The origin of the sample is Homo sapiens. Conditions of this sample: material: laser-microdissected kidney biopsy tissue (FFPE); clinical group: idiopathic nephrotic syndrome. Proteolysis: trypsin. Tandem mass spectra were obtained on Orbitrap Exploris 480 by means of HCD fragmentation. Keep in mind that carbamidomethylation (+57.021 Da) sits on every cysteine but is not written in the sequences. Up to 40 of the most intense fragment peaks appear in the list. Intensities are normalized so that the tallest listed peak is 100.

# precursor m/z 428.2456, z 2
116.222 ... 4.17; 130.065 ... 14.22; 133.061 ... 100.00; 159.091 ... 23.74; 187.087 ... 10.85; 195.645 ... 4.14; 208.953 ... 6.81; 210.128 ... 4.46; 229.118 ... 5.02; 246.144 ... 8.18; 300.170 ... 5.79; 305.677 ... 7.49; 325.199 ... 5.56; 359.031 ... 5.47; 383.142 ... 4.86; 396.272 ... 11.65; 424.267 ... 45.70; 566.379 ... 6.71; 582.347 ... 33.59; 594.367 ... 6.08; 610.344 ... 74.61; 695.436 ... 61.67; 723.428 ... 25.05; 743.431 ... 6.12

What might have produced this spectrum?
RPAVWLN
Confidence: 95%

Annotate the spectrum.
y1 = 133.06, immonium W = 159.09, y2-NH3 = 229.12, y2 = 246.14, internal WL = 300.17, b5^2+ = 305.68, b3 = 325.20, a4 = 396.27, b4 = 424.27, a5 = 582.35, b5 = 610.34, a6 = 695.44, b6 = 723.43

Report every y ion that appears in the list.
y1 and y2.

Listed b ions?
b3, b4, b5 and b6.

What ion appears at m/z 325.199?
m/z: 325.199 | Ion: b3 | Description: the first 3 residues (RPA), charge 1+